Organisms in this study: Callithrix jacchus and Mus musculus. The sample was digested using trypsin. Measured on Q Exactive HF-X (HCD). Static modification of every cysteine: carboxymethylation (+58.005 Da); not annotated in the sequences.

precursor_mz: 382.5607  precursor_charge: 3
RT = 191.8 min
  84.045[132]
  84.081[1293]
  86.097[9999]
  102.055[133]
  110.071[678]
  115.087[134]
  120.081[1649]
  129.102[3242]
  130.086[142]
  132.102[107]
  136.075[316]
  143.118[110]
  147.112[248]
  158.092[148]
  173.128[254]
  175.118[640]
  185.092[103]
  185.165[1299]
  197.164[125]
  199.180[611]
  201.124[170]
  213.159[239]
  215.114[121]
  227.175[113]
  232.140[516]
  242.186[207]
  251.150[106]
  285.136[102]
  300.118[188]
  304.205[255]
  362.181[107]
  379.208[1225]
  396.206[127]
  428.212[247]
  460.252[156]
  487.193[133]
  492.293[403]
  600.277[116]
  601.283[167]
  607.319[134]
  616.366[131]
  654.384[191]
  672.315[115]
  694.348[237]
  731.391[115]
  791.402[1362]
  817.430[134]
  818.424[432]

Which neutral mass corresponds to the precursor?
The m/z less the proton mass (1.00728), all multiplied by 3, is 1144.660 Da.

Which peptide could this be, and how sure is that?
IIKPSDIFGR
P(correct): 0.99

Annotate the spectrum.
- imm. L/I, 86.097
- imm. F, 120.081
- y7, 791.402
- imm. K-NH3, 84.081
- y3, 379.208
- y1, 175.118
- a2, 199.180
- y2, 232.140
- y4, 492.293
- int(KPSD), 428.212
- y6, 694.348
- int(IK), 242.186
- b6, 654.384
- int(PSD), 300.118
- y8^2+, 460.252
- y1-NH3, 158.092
- y5, 607.319
- y7^2+, 396.206
- y2-NH3, 215.114
- b2, 227.175
- y3-NH3, 362.181
- int(PS), 185.092

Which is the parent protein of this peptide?
NADH dehydrogenase [ubiquinone] 1 alpha subcomplex subunit 9, mitochondrial (NDUFA9, F7B597, Callithrix jacchus), residues 200 to 209.

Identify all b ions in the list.
b2 and b6.

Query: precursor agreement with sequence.
Theoretical m/z = 382.5608, thus error = -0.2 ppm.